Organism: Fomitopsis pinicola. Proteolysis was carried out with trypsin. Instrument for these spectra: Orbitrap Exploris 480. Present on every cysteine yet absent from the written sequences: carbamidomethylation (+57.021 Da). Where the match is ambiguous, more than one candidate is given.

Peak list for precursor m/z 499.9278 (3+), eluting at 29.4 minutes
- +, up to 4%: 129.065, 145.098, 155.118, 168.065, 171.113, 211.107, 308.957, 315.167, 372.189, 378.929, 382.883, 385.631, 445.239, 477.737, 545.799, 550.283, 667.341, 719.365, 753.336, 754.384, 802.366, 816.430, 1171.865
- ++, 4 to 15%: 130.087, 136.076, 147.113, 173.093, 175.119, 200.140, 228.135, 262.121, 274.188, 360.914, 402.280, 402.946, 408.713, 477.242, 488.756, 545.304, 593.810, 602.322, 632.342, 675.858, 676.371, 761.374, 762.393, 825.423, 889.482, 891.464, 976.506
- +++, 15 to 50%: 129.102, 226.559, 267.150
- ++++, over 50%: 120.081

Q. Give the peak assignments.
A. 147.113 -> y1 +K, 402.280 -> y3 +VR, 632.342 -> y5 +DD, 761.374 -> y6 +E, 889.482 -> y7 +K, 445.239 -> y7++, 976.506 -> y8 +S, 488.756 -> y8++, 545.304 -> y9++ +L, 602.322 -> y10++ +N, 675.858 -> y11++ +F, 129.102 -> y1-H2O, 130.087 -> y1-NH3, 372.189 -> y6-H2O++, 593.810 -> y10-NH3++, 667.341 -> b11-H2O++, 267.150 -> a2, 200.140 -> int(NL-CO), 228.135 -> int(NL), 262.121 -> int(FN), 315.167 -> int(NLS), 120.081 -> Imm-F

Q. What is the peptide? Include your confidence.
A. FFNLSKEDDVRK 0.99

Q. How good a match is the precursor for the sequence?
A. The computed m/z is 499.9281; the error is therefore -0.5 ppm.

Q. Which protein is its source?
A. 40S ribosomal protein S6 (FOMPIDRAFT_1022987, S8FVF2, Fomitopsis schrenkii), residues 144 to 155.